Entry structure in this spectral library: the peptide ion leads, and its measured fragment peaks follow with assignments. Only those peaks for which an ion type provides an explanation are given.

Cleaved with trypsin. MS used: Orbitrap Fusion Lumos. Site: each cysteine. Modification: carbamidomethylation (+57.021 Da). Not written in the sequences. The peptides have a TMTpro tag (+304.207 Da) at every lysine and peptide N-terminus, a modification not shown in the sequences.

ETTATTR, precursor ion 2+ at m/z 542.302
[175.119,88] y1
[259.139,27] y2-NH3
[276.167,16] y2
[360.189,18] y3-NH3
[434.257,47] b1
[448.251,20] y4
[533.297,40] p-H2O++
[535.307,28] b2
[549.300,15] y5
[618.344,20] b3-H2O
[636.353,53] b3
[650.347,100] y6
[707.389,69] b4
[790.432,27] b5-H2O
[808.437,56] b5
Reliability: 99%

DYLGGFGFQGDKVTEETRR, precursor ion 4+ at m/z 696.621
[120.081,51] imm(F)
[175.119,45] y1
[305.213,26] intact tag
[420.241,70] b1
[441.593,36] y8+++
[583.303,100] b2
[609.659,25] y13+++
[661.884,30] y8++
[692.368,20] p-NH3++++
[747.909,30] y10++
[753.403,18] b4
[788.744,27] y18+++
[810.429,79] b5
[872.459,45] y7-H2O
[913.981,32] y13++
[1014.517,38] b7
[1044.539,34] y16++
[1045.044,68] y16++ 13C
Reliability: 99%

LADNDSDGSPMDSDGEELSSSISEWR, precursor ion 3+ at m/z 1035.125
[175.119,19] y1
[305.213,16] intact tag
[344.127,32] int(PMD)
[361.197,51] y2
[418.297,38] b1
[489.333,37] b2
[546.185,30] int(PMDSD)
[577.270,50] y4
[604.360,28] b3
[718.404,20] b4
[777.386,30] y6
[833.430,46] b5
[864.422,30] y7
[951.452,91] y8
[1064.539,36] y9
[1092.504,17] b8
[1161.531,28] b9-H2O
[1179.543,100] b9
[1193.578,35] y10
[1379.644,20] y12
[1581.711,14] y14
Reliability: 99%

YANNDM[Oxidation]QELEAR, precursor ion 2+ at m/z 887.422
[175.119,2] y1
[229.129,2] y2-NH3
[246.156,8] y2
[305.215,4] intact tag
[440.282,5] a1
[468.277,10] b1
[488.284,5] y4
[539.314,3] b2
[653.357,3] b3
[728.363,2] y6-NH3
[739.406,2] a4
[745.388,3] y6
[767.400,2] b4
[828.419,17] y7-CH4SO
[855.423,100] p-CH4SO++
[882.427,10] b5
[892.419,3] y7
[965.466,2] b6-CH4SO
[1171.533,4] y10-CH4SO
[1222.562,2] b8-CH4SO
[1242.567,6] y11-CH4SO
[1306.568,2] y11
[1464.682,3] b10-CH4SO
Reliability: 99%